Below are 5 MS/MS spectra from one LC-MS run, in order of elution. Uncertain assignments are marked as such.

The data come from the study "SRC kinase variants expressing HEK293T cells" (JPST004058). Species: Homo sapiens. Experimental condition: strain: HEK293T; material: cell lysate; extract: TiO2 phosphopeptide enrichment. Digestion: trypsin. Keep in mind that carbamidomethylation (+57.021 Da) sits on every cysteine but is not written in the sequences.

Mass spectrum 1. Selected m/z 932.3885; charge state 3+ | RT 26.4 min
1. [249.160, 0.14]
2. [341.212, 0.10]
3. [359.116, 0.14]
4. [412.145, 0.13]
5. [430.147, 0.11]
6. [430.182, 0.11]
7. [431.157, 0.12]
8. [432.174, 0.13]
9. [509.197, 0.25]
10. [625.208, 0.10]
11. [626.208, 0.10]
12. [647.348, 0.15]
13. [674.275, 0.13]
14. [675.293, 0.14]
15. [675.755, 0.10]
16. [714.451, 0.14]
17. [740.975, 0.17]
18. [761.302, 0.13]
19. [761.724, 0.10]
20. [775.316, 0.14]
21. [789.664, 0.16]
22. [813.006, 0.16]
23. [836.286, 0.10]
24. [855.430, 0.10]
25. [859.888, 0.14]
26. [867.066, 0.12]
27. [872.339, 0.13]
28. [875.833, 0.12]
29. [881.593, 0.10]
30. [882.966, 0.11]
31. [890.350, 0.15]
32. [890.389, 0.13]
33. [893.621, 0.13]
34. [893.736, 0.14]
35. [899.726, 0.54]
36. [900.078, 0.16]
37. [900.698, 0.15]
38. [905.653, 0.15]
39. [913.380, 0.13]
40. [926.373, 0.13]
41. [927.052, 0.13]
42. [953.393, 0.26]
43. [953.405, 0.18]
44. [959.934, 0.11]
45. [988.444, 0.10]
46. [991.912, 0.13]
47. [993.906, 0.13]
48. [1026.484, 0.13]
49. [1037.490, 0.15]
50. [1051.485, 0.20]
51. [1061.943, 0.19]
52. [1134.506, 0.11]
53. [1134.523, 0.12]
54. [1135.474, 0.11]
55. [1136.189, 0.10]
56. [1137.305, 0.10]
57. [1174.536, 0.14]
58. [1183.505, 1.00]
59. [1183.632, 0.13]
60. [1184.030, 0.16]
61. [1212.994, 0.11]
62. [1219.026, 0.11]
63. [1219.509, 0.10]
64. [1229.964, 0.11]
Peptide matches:
#1 GEGDAPFSEPGTTSTQRPS(ph)S(ph)PETATK (very low, 20%)
#2 GEGDAPFSEPGTTSTQRPSS(ph)PETAT(ph)K (very low, 15%)
#3 GEGDAPFSEPGTTSTQRPSS(ph)PET(ph)ATK (very low, 10%)
#4 GEGDAPFSEPGTTS(ph)TQRPSS(ph)PETATK (very low, 10%)
#5 something unlisted (low, 45%)
The peaks do not settle the modification site.
Measured neutral mass: 2794.144 Da
Ions assigned under the best match:
1. [249.160, 0.14] (?)
2. [341.212, 0.10] (?)
3. [359.116, 0.14] (b4)
4. [412.145, 0.13] (b5-H2O)
5. [430.147, 0.11] (?)
6. [430.182, 0.11] (?)
7. [431.157, 0.12] (?)
8. [432.174, 0.13] (?)
9. [509.197, 0.25] (b6-H2O)
10. [625.208, 0.10] (?)
11. [626.208, 0.10] (?)
12. [647.348, 0.15] (?)
13. [674.275, 0.13] (b7)
14. [675.293, 0.14] (?)
15. [675.755, 0.10] (?)
16. [714.451, 0.14] (?)
17. [740.975, 0.17] (?)
18. [761.302, 0.13] (b8)
19. [761.724, 0.10] (?)
20. [775.316, 0.14] (y13++)
21. [789.664, 0.16] (?)
22. [813.006, 0.16] (?)
23. [836.286, 0.10] (?)
24. [855.430, 0.10] (?)
25. [859.888, 0.14] (b17++)
26. [867.066, 0.12] (?)
27. [872.339, 0.13] (b9-H2O)
28. [875.833, 0.12] (?)
29. [881.593, 0.10] (?)
30. [882.966, 0.11] (?)
31. [890.350, 0.15] (b9)
32. [890.389, 0.13] (?)
33. [893.621, 0.13] (?)
34. [893.736, 0.14] (?)
35. [899.726, 0.54] (prec-H3PO4+++)
36. [900.078, 0.16] (?)
37. [900.698, 0.15] (?)
38. [905.653, 0.15] (?)
39. [913.380, 0.13] (y25+++)
40. [926.373, 0.13] (prec-H2O+++)
41. [927.052, 0.13] (?)
42. [953.393, 0.26] (?)
43. [953.405, 0.18] (y17++)
44. [959.934, 0.11] (?)
45. [988.444, 0.10] (?)
46. [991.912, 0.13] (b19++)
47. [993.906, 0.13] (?)
48. [1026.484, 0.13] (?)
49. [1037.490, 0.15] (?)
50. [1051.485, 0.20] (?)
51. [1061.943, 0.19] (?)
52. [1134.506, 0.11] (y21-H3PO4++)
53. [1134.523, 0.12] (?)
54. [1135.474, 0.11] (?)
55. [1136.189, 0.10] (?)
56. [1137.305, 0.10] (?)
57. [1174.536, 0.14] (?)
58. [1183.505, 1.00] (y21++)
59. [1183.632, 0.13] (?)
60. [1184.030, 0.16] (?)
61. [1212.994, 0.11] (?)
62. [1219.026, 0.11] (y22++)
63. [1219.509, 0.10] (?)
64. [1229.964, 0.11] (b23-H2O++)

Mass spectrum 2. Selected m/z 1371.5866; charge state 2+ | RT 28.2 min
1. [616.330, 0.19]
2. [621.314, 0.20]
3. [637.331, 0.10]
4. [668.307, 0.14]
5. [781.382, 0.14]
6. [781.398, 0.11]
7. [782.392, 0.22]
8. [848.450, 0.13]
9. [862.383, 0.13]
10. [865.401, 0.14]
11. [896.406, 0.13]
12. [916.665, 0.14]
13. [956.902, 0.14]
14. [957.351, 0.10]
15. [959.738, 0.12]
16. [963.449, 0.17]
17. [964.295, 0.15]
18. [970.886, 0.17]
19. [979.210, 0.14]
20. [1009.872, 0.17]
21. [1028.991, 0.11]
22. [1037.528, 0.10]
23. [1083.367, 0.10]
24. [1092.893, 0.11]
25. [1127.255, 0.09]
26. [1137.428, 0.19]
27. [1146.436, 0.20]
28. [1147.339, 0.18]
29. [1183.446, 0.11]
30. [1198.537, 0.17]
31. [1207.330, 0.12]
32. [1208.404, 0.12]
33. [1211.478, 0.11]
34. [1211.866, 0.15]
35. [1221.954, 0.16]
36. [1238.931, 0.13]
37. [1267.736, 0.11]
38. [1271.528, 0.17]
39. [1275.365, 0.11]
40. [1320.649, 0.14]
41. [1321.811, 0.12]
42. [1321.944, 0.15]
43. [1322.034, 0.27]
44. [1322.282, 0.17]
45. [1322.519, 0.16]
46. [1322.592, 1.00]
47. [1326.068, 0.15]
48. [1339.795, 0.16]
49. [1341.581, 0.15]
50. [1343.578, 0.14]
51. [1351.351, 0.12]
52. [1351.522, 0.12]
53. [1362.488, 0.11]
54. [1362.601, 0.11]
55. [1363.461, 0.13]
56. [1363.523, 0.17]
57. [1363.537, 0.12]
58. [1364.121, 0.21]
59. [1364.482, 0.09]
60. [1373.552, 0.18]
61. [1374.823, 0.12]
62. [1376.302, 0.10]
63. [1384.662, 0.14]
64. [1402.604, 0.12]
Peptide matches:
#1 HIKEEPLS(ph)EEEPCTSTAIAS(ph)PEK (very low, 35%)
#2 HIKEEPLS(ph)EEEPCTS(ph)TAIASPEK (very low, 5%)
#3 something unlisted (low, 60%)
The peaks do not settle the modification site.
Measured neutral mass: 2741.159 Da
Ions assigned under the best match:
1. [616.330, 0.19] (?)
2. [621.314, 0.20] (?)
3. [637.331, 0.10] (b5)
4. [668.307, 0.14] (?)
5. [781.382, 0.14] (?)
6. [781.398, 0.11] (?)
7. [782.392, 0.22] (?)
8. [848.450, 0.13] (?)
9. [862.383, 0.13] (?)
10. [865.401, 0.14] (?)
11. [896.406, 0.13] (y8)
12. [916.665, 0.14] (?)
13. [956.902, 0.14] (?)
14. [957.351, 0.10] (?)
15. [959.738, 0.12] (?)
16. [963.449, 0.17] (?)
17. [964.295, 0.15] (?)
18. [970.886, 0.17] (?)
19. [979.210, 0.14] (?)
20. [1009.872, 0.17] (?)
21. [1028.991, 0.11] (?)
22. [1037.528, 0.10] (?)
23. [1083.367, 0.10] (?)
24. [1092.893, 0.11] (?)
25. [1127.255, 0.09] (?)
26. [1137.428, 0.19] (?)
27. [1146.436, 0.20] (?)
28. [1147.339, 0.18] (?)
29. [1183.446, 0.11] (?)
30. [1198.537, 0.17] (?)
31. [1207.330, 0.12] (?)
32. [1208.404, 0.12] (?)
33. [1211.478, 0.11] (?)
34. [1211.866, 0.15] (?)
35. [1221.954, 0.16] (?)
36. [1238.931, 0.13] (?)
37. [1267.736, 0.11] (?)
38. [1271.528, 0.17] (?)
39. [1275.365, 0.11] (?)
40. [1320.649, 0.14] (?)
41. [1321.811, 0.12] (?)
42. [1321.944, 0.15] (?)
43. [1322.034, 0.27] (?)
44. [1322.282, 0.17] (?)
45. [1322.519, 0.16] (?)
46. [1322.592, 1.00] (prec-H3PO4++)
47. [1326.068, 0.15] (?)
48. [1339.795, 0.16] (?)
49. [1341.581, 0.15] (y12)
50. [1343.578, 0.14] (?)
51. [1351.351, 0.12] (?)
52. [1351.522, 0.12] (?)
53. [1362.488, 0.11] (?)
54. [1362.601, 0.11] (prec-H2O++)
55. [1363.461, 0.13] (?)
56. [1363.523, 0.17] (?)
57. [1363.537, 0.12] (?)
58. [1364.121, 0.21] (?)
59. [1364.482, 0.09] (?)
60. [1373.552, 0.18] (?)
61. [1374.823, 0.12] (?)
62. [1376.302, 0.10] (?)
63. [1384.662, 0.14] (?)
64. [1402.604, 0.12] (?)

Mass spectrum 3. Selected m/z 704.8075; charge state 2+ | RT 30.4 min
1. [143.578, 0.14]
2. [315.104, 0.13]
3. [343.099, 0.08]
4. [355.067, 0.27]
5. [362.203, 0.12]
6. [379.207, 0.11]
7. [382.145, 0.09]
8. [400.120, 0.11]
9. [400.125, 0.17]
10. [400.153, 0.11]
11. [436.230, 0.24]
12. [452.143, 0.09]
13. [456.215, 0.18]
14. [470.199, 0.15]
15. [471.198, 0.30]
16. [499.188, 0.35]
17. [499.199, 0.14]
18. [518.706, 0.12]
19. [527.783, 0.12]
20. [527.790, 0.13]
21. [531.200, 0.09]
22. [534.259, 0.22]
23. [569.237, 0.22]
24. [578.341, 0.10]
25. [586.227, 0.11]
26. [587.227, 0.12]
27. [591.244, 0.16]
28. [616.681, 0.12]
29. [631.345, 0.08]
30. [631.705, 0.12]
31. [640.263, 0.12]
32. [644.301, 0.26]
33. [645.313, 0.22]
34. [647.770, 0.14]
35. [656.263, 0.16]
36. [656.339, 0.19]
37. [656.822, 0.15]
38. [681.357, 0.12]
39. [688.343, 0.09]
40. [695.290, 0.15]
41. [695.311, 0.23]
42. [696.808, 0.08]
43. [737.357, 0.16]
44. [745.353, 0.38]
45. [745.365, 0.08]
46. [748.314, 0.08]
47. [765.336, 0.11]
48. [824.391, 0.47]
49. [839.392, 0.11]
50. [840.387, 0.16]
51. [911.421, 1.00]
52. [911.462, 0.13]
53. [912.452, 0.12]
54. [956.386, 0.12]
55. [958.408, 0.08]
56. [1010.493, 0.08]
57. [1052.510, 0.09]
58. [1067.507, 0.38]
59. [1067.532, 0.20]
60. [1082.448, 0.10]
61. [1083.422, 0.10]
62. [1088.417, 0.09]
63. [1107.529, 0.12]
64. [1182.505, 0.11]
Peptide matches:
#1 (pyro)-QY(ph)PLVTPNEER (fairly high, 85%)
#2 something unlisted (very low, 15%)
PTMs: cyclisation to pyroglutamate on the N-terminus and phosphorylation on Y2 | Elemental formula: C59H90N15O23P | Intensity explained: 13% | Measured neutral mass: 1407.600 Da | Residues the ladder does not order: Q1-Y2, P3-V5, P7-R11
Ions assigned:
1. [143.578, 0.14] (?)
2. [315.104, 0.13] (?)
3. [343.099, 0.08] (?)
4. [355.067, 0.27] (b2)
5. [362.203, 0.12] (?)
6. [379.207, 0.11] (?)
7. [382.145, 0.09] (?)
8. [400.120, 0.11] (?)
9. [400.125, 0.17] (?)
10. [400.153, 0.11] (?)
11. [436.230, 0.24] (?)
12. [452.143, 0.09] (?)
13. [456.215, 0.18] (?)
14. [470.199, 0.15] (?)
15. [471.198, 0.30] (?)
16. [499.188, 0.35] (?)
17. [499.199, 0.14] (?)
18. [518.706, 0.12] (?)
19. [527.783, 0.12] (y9++)
20. [527.790, 0.13] (?)
21. [531.200, 0.09] (?)
22. [534.259, 0.22] (?)
23. [569.237, 0.22] (?)
24. [578.341, 0.10] (?)
25. [586.227, 0.11] (?)
26. [587.227, 0.12] (?)
27. [591.244, 0.16] (?)
28. [616.681, 0.12] (?)
29. [631.345, 0.08] (?)
30. [631.705, 0.12] (?)
31. [640.263, 0.12] (?)
32. [644.301, 0.26] (y5)
33. [645.313, 0.22] (?)
34. [647.770, 0.14] (?)
35. [656.263, 0.16] (?)
36. [656.339, 0.19] (?)
37. [656.822, 0.15] (?)
38. [681.357, 0.12] (?)
39. [688.343, 0.09] (?)
40. [695.290, 0.15] (?)
41. [695.311, 0.23] (?)
42. [696.808, 0.08] (?)
43. [737.357, 0.16] (?)
44. [745.353, 0.38] (y6)
45. [745.365, 0.08] (?)
46. [748.314, 0.08] (b6-NH3)
47. [765.336, 0.11] (b6)
48. [824.391, 0.47] (?)
49. [839.392, 0.11] (?)
50. [840.387, 0.16] (?)
51. [911.421, 1.00] (?)
52. [911.462, 0.13] (?)
53. [912.452, 0.12] (?)
54. [956.386, 0.12] (?)
55. [958.408, 0.08] (b8-H2O)
56. [1010.493, 0.08] (?)
57. [1052.510, 0.09] (?)
58. [1067.507, 0.38] (?)
59. [1067.532, 0.20] (?)
60. [1082.448, 0.10] (?)
61. [1083.422, 0.10] (?)
62. [1088.417, 0.09] (b9-NH3)
63. [1107.529, 0.12] (?)
64. [1182.505, 0.11] (?)

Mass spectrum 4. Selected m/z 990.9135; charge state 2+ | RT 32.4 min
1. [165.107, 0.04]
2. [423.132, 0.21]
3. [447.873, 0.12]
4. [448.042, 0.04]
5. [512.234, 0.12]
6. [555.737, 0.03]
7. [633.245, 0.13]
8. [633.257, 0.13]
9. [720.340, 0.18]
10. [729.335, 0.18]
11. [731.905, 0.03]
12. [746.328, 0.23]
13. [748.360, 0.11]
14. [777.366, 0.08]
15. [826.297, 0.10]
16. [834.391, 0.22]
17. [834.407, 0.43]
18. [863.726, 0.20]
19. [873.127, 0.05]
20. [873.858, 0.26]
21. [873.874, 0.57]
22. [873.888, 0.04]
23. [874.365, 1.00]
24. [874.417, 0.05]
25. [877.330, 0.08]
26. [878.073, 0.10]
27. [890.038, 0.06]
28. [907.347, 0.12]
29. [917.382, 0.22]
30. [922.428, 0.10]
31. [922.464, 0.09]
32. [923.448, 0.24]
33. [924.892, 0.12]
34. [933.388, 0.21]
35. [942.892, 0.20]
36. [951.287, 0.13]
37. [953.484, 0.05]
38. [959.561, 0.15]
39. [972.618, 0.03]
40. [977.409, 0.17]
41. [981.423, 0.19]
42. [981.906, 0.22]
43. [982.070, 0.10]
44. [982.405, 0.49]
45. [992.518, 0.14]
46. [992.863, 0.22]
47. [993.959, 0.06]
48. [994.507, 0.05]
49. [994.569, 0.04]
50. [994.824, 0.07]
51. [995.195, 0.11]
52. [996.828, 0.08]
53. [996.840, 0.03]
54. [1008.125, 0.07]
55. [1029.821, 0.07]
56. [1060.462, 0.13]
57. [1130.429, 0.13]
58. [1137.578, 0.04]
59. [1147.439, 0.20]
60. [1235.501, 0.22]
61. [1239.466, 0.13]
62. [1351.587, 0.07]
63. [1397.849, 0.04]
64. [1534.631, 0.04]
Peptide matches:
#1 FSPDGELY(ph)ASGSEDGTLR (fairly high, 90%)
PTMs: phosphorylation on Y8 | Elemental formula: C81H122N21O35P | Intensity explained: 25% | Measured neutral mass: 1979.812 Da | Residues the ladder does not order: P3-D4, G5-E6, Y8-S10, S12-R18
Ions assigned:
1. [165.107, 0.04] (?)
2. [423.132, 0.21] (?)
3. [447.873, 0.12] (?)
4. [448.042, 0.04] (?)
5. [512.234, 0.12] (internal-PDGEL)
6. [555.737, 0.03] (?)
7. [633.245, 0.13] (?)
8. [633.257, 0.13] (b6)
9. [720.340, 0.18] (?)
10. [729.335, 0.18] (?)
11. [731.905, 0.03] (?)
12. [746.328, 0.23] (b7)
13. [748.360, 0.11] (?)
14. [777.366, 0.08] (y7)
15. [826.297, 0.10] (?)
16. [834.391, 0.22] (y8)
17. [834.407, 0.43] (?)
18. [863.726, 0.20] (?)
19. [873.127, 0.05] (?)
20. [873.858, 0.26] (y16++)
21. [873.874, 0.57] (?)
22. [873.888, 0.04] (?)
23. [874.365, 1.00] (?)
24. [874.417, 0.05] (?)
25. [877.330, 0.08] (?)
26. [878.073, 0.10] (?)
27. [890.038, 0.06] (?)
28. [907.347, 0.12] (?)
29. [917.382, 0.22] (y17++)
30. [922.428, 0.10] (?)
31. [922.464, 0.09] (?)
32. [923.448, 0.24] (?)
33. [924.892, 0.12] (?)
34. [933.388, 0.21] (?)
35. [942.892, 0.20] (?)
36. [951.287, 0.13] (?)
37. [953.484, 0.05] (?)
38. [959.561, 0.15] (?)
39. [972.618, 0.03] (?)
40. [977.409, 0.17] (?)
41. [981.423, 0.19] (?)
42. [981.906, 0.22] (prec-H2O++)
43. [982.070, 0.10] (?)
44. [982.405, 0.49] (prec-NH3++)
45. [992.518, 0.14] (?)
46. [992.863, 0.22] (?)
47. [993.959, 0.06] (?)
48. [994.507, 0.05] (?)
49. [994.569, 0.04] (?)
50. [994.824, 0.07] (?)
51. [995.195, 0.11] (?)
52. [996.828, 0.08] (?)
53. [996.840, 0.03] (?)
54. [1008.125, 0.07] (?)
55. [1029.821, 0.07] (?)
56. [1060.462, 0.13] (?)
57. [1130.429, 0.13] (?)
58. [1137.578, 0.04] (?)
59. [1147.439, 0.20] (b10)
60. [1235.501, 0.22] (y11)
61. [1239.466, 0.13] (?)
62. [1351.587, 0.07] (?)
63. [1397.849, 0.04] (?)
64. [1534.631, 0.04] (y14)

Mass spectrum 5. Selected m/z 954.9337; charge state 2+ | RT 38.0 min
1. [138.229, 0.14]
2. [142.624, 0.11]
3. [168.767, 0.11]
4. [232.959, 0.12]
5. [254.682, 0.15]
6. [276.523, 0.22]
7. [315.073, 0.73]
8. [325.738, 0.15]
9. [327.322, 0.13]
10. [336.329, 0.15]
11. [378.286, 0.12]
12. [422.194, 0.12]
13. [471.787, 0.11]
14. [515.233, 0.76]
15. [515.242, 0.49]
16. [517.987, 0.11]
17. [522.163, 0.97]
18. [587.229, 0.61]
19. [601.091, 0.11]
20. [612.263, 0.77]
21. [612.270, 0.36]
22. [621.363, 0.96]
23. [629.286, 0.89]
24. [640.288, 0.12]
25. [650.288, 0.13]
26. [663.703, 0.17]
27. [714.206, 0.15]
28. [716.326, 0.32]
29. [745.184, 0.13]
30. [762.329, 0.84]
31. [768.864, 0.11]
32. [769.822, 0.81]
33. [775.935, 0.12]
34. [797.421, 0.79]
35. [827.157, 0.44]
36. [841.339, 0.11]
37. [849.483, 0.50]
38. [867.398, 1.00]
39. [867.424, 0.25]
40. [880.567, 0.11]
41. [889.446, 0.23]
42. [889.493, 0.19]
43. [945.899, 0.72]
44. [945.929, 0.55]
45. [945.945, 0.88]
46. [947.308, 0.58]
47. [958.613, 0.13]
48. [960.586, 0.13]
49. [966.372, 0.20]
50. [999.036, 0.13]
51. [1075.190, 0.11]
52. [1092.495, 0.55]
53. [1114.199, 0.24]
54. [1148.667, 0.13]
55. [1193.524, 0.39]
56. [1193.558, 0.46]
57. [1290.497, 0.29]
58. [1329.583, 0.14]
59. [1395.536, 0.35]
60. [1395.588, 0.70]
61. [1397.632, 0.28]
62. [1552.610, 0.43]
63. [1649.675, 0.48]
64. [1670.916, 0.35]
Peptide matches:
#1 ASNLENSTY(ph)DLYTIPK (high, 98%)
PTMs: phosphorylation on Y9 | Elemental formula: C81H126N19O32P | Intensity explained: 34% | Measured neutral mass: 1907.853 Da | Residues the ladder does not order: A1-L4, D10-L11, Y12-T13, I14-K16
Ions assigned:
1. [138.229, 0.14] (?)
2. [142.624, 0.11] (?)
3. [168.767, 0.11] (?)
4. [232.959, 0.12] (?)
5. [254.682, 0.15] (?)
6. [276.523, 0.22] (?)
7. [315.073, 0.73] (?)
8. [325.738, 0.15] (?)
9. [327.322, 0.13] (?)
10. [336.329, 0.15] (?)
11. [378.286, 0.12] (?)
12. [422.194, 0.12] (?)
13. [471.787, 0.11] (?)
14. [515.233, 0.76] (?)
15. [515.242, 0.49] (b5)
16. [517.987, 0.11] (?)
17. [522.163, 0.97] (?)
18. [587.229, 0.61] (?)
19. [601.091, 0.11] (?)
20. [612.263, 0.77] (b6-NH3)
21. [612.270, 0.36] (?)
22. [621.363, 0.96] (y5)
23. [629.286, 0.89] (b6)
24. [640.288, 0.12] (?)
25. [650.288, 0.13] (?)
26. [663.703, 0.17] (?)
27. [714.206, 0.15] (?)
28. [716.326, 0.32] (b7)
29. [745.184, 0.13] (?)
30. [762.329, 0.84] (y12++)
31. [768.864, 0.11] (?)
32. [769.822, 0.81] (?)
33. [775.935, 0.12] (?)
34. [797.421, 0.79] (?)
35. [827.157, 0.44] (?)
36. [841.339, 0.11] (?)
37. [849.483, 0.50] (y7)
38. [867.398, 1.00] (y14-NH3++)
39. [867.424, 0.25] (?)
40. [880.567, 0.11] (?)
41. [889.446, 0.23] (?)
42. [889.493, 0.19] (?)
43. [945.899, 0.72] (?)
44. [945.929, 0.55] (prec-H2O++)
45. [945.945, 0.88] (?)
46. [947.308, 0.58] (?)
47. [958.613, 0.13] (?)
48. [960.586, 0.13] (?)
49. [966.372, 0.20] (?)
50. [999.036, 0.13] (?)
51. [1075.190, 0.11] (?)
52. [1092.495, 0.55] (y8)
53. [1114.199, 0.24] (?)
54. [1148.667, 0.13] (?)
55. [1193.524, 0.39] (?)
56. [1193.558, 0.46] (y9)
57. [1290.497, 0.29] (?)
58. [1329.583, 0.14] (?)
59. [1395.536, 0.35] (?)
60. [1395.588, 0.70] (?)
61. [1397.632, 0.28] (?)
62. [1552.610, 0.43] (b13)
63. [1649.675, 0.48] (?)
64. [1670.916, 0.35] (?)